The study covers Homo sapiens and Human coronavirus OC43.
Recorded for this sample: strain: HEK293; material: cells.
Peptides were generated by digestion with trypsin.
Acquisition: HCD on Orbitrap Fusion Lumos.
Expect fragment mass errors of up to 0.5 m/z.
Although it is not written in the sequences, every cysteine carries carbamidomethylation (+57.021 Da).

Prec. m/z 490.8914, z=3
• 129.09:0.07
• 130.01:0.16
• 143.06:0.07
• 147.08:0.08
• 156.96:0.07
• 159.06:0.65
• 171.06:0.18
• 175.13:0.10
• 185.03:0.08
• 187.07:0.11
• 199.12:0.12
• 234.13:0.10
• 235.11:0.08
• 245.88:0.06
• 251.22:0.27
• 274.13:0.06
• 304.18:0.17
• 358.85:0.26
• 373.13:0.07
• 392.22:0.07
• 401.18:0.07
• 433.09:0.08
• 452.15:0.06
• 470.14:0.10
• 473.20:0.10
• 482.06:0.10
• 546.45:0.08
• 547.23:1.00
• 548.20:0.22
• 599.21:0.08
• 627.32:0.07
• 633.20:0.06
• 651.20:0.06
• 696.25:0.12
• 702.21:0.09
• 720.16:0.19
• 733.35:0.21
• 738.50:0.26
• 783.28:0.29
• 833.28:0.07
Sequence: LHPSESSWGGEER 99%
Modified residues: none
Chemical formula: C62H91N19O23
Monoisotopic mass: 1469.6535 Da
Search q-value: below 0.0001
Measured neutral mass: 1469.652 Da
Ions assigned:
• 129.09:0.07 "unknown"
• 130.01:0.16 "unknown"
• 143.06:0.07 "unknown"
• 147.08:0.08 "unknown"
• 156.96:0.07 "unknown"
• 159.06:0.65 "immonium W"
• 171.06:0.18 "unknown"
• 175.13:0.10 "y1"
• 185.03:0.08 "unknown"
• 187.07:0.11 "unknown"
• 199.12:0.12 "unknown"
• 234.13:0.10 "unknown"
• 235.11:0.08 "unknown"
• 245.88:0.06 "y4++"
• 251.22:0.27 "b2"
• 274.13:0.06 "y5++"
• 304.18:0.17 "y2"
• 358.85:0.26 "unknown"
• 373.13:0.07 "unknown"
• 392.22:0.07 "unknown"
• 401.18:0.07 "unknown"
• 433.09:0.08 "y3"
• 452.15:0.06 "unknown"
• 470.14:0.10 "unknown"
• 473.20:0.10 "y4-NH3"
• 482.06:0.10 "unknown"
• 546.45:0.08 "unknown"
• 547.23:1.00 "y5"
• 548.20:0.22 "y5 M+1"
• 599.21:0.08 "unknown"
• 627.32:0.07 "unknown"
• 633.20:0.06 "unknown"
• 651.20:0.06 "b6"
• 696.25:0.12 "unknown"
• 702.21:0.09 "unknown"
• 720.16:0.19 "unknown"
• 733.35:0.21 "y6"
• 738.50:0.26 "b7"
• 783.28:0.29 "unknown"
• 833.28:0.07 "unknown"